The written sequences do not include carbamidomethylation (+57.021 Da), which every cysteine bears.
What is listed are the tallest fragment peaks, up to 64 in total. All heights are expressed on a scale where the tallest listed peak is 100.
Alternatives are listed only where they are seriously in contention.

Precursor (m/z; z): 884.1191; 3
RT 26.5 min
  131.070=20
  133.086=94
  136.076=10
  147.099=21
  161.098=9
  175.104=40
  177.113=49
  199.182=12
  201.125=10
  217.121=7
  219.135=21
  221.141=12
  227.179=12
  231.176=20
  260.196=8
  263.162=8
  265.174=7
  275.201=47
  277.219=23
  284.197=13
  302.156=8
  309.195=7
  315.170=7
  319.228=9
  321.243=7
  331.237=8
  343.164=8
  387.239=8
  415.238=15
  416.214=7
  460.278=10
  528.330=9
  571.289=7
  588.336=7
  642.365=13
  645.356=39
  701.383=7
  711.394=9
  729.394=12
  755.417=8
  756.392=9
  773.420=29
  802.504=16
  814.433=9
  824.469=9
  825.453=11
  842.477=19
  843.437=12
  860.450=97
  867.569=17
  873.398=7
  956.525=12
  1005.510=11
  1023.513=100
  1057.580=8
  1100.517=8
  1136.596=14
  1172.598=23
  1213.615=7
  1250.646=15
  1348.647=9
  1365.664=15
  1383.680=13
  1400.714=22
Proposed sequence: IIGMLNSINTDIDNLYSQGQEAIK (0.99)
Elemental formula: C114H188N30O40S | Matched intensity: 56% | Backbone bonds with an ion: 21 of 23 | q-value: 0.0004 | Residues whose order the peaks leave open: I23-K24
Ion assignments: immonium Y (136.08) | a2 (199.18) | int(SI) (201.13) | b2 (227.18) | y2 (260.20) | b3 (284.20) | int(IGM) (302.16) | y3 (331.24) | int(IDN) (343.16) | b4 (415.24) | int(SINT) (416.21) | y4 (460.28) | b5 (528.33) | y5 (588.34) | b6 (642.37) | y6 (645.36) | b7-H2O (711.39) | b7 (729.39) | y7-H2O (755.42) | y7-NH3 (756.39) | y7 (773.42) | b8-H2O (824.47) | b8-NH3 (825.45) | b8 (842.48) | y8 (860.45) | b9 (956.53) | y9-H2O (1005.51) | y9 (1023.51) | b10 (1057.58) | y10 (1136.60) | b11 (1172.60) | y11 (1250.65) | y12-NH3 (1348.65) | y12 (1365.66) | b13-NH3 (1383.68) | b13 (1400.71)

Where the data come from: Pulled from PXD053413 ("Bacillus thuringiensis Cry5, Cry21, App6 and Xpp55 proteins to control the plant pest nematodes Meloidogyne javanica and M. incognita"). Biological source: Bacillus thuringiensis. Digested with trypsin. Instrument used: TripleTOF 6600.